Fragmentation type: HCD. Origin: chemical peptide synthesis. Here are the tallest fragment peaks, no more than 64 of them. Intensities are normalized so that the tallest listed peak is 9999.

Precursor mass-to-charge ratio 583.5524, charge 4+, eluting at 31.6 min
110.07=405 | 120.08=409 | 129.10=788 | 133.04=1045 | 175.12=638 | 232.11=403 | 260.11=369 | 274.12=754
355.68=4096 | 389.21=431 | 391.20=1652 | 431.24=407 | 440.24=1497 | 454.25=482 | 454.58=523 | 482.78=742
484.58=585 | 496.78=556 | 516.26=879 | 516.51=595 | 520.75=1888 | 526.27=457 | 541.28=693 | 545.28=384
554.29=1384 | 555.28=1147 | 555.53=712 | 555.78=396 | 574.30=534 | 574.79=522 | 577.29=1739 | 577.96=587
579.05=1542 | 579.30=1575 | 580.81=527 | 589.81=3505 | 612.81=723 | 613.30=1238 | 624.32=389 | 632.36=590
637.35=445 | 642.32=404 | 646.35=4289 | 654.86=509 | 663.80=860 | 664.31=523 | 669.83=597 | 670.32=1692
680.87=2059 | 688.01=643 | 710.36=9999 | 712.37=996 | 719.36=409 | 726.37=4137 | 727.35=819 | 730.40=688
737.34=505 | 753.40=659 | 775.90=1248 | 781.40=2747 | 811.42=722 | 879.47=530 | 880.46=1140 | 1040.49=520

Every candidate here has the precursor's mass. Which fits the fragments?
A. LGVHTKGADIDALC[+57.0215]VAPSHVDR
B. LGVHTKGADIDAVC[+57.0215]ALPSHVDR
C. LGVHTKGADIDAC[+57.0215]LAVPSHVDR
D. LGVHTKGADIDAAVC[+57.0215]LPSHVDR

Best fit: A

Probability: 99%
Explained peaks: 710.36 y6, 646.35 b13²⁺, 726.37 b14²⁺, 355.68 y6²⁺, 589.81 b12²⁺, 781.40 y7, 520.75 y9²⁺, 577.29 y10²⁺, 670.32 y12²⁺, 391.20 y7²⁺, 579.30 prec-NH3⁴⁺, 579.05 prec-H2O⁴⁺, 440.24 b9²⁺, 554.29 b11²⁺, 775.90 b15²⁺, 613.30 y5, 555.28 y21⁴⁺, 880.46 y8, 133.04 Imm-C(cam), 516.26 y19⁴⁺, 274.12 int. LC[+57.0215], 612.81 y11²⁺, 811.42 b16²⁺, 555.53 y21⁴⁺ iso1, 541.28 b16³⁺, 688.01 y19³⁺, 175.12 y1, 516.51 y19⁴⁺ iso1, 484.58 b14³⁺, 496.78 b10²⁺, 879.47 b9, 580.81 b12-H2O²⁺, 1040.49 y9, 526.27 y4, 637.35 b13-H2O²⁺, 389.21 y3, 431.24 b13³⁺, 110.07 Imm-H, 642.32 y18³⁺, 232.11 int. C[+57.0215]V-CO, 555.78 y21⁴⁺ iso2, 545.28 b11-H2O²⁺, 260.11 int. C[+57.0215]V